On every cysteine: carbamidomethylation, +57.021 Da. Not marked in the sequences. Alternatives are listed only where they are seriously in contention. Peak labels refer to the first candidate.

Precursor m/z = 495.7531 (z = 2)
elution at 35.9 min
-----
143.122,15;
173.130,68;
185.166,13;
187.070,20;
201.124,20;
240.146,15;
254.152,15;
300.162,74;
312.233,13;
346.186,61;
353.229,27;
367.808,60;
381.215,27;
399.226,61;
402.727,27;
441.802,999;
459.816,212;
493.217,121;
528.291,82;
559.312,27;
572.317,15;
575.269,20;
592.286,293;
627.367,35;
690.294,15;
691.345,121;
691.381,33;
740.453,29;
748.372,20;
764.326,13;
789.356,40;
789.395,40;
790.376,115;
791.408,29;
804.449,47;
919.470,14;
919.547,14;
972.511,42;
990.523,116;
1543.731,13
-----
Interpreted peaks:
y(3) +GNR 346.186
y(4) +M[+15.9949] 493.217
y(5) +V 592.286
y(6) +V 691.345
y(7) +L 804.449
y(7)^2 402.727
y(8) +D 919.470
b(2) +AD 187.070
b(4) +LV 399.226
y(5)-64 528.291
y(5)-17 575.269
b(4)-18 381.215
Ranking:
1. ADLVVM[+15.9949]GNR (90%)
Formula: C40H71N13O14S
Precursor mass error: -4.8 ppm
Intensity explained: 30%
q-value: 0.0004
Source protein: Stress response protein nhaX (D915_005208, A0A2H1CA34)
Precursor neutral mass: 989.492 Da
Residues whose order the peaks leave open: G7-R9

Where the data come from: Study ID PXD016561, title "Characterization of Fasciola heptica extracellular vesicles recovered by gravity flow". Source species: Fasciola hepatica. The study characterises the protein cargo of extracellular vesicles released in vitro by adult Fasciola hepatica and isolated by a gravity flow dialysis method, comparing it with vesicles from differential centrifugation, and tests their immunomodulatory effects on murine dendritic cells. The deposited data are a shotgun proteomics identification of the gravity-flow vesicles. The sample: material: extracellular vesicles from excretory-secretory products; time: adult stage, 5 h culture; extract: gravity flow dialysis isolation. The digest was prepared with trypsin.